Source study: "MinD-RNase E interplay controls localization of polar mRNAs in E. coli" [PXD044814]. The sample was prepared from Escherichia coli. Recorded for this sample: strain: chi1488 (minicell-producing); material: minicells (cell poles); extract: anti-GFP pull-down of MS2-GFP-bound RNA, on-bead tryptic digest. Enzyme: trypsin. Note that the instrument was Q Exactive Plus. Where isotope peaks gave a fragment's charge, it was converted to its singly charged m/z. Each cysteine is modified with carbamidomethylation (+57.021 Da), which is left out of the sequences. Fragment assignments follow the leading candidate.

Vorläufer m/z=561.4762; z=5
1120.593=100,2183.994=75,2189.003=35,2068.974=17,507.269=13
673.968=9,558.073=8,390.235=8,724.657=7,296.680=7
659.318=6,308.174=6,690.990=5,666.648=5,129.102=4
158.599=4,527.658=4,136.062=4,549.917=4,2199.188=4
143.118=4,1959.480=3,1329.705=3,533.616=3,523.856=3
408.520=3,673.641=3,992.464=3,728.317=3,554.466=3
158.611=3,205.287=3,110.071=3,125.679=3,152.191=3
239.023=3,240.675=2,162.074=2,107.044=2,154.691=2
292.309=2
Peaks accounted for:
mz,ion
2183.994,y19
2189.003,b19
2068.974,y18
507.269,b5
558.073,parent-NH3^5+
390.235,y4
308.174,b3
666.648,y17^3+
129.102,y1-H2O
158.599,y3-NH3^2+
143.118,a2
110.071,imm. H
Hits: {"AVHQALDAEHRTWAREDDSPQGSVK": 0.90}
PTMs: none; Calculated mass: 2802.3434 Da; Precursor mass error: +0.4 ppm; Bond coverage: 7 of 24; Source protein: Glucans biosynthesis glucosyltransferase H (mdoH, P62518); Location: 28-52; Neutral mass: 2802.345 Da